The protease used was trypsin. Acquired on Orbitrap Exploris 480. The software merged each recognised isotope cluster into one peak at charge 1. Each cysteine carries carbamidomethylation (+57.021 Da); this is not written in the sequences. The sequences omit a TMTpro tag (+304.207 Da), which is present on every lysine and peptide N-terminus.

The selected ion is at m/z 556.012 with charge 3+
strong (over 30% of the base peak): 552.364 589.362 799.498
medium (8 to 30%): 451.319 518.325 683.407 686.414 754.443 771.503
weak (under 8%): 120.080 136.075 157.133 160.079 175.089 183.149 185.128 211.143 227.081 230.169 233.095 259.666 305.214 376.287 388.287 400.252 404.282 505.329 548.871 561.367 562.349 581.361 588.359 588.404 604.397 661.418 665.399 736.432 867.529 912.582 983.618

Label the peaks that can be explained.
157.133 [internal IA-CO], 183.149 [internal PI-CO], 185.128 [internal IA], 211.143 [internal PI], 233.095 [internal MT], 305.214 [tag ion], 376.287 [a1], 404.282 [b1], 451.319 [y1], 518.325 [b2], 552.364 [y2], 561.367 [a3], 589.362 [b3], 665.399 [y3-H2O], 683.407 [y3], 686.414 [b4], 736.432 [y4-H2O], 754.443 [y4], 771.503 [a5], 799.498 [b5], 867.529 [y5], 912.582 [b6], 983.618 [b7]

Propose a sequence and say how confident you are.
VNAPIIAMTK
Confidence: confident, 99%

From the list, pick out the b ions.
b1, b2, b3, b4, b5, b6 and b7.

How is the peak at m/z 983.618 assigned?
What appears at m/z 983.618 is b7, namely the first 7 residues (VNAPIIA), charge 1+.

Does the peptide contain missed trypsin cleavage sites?
Count: 0.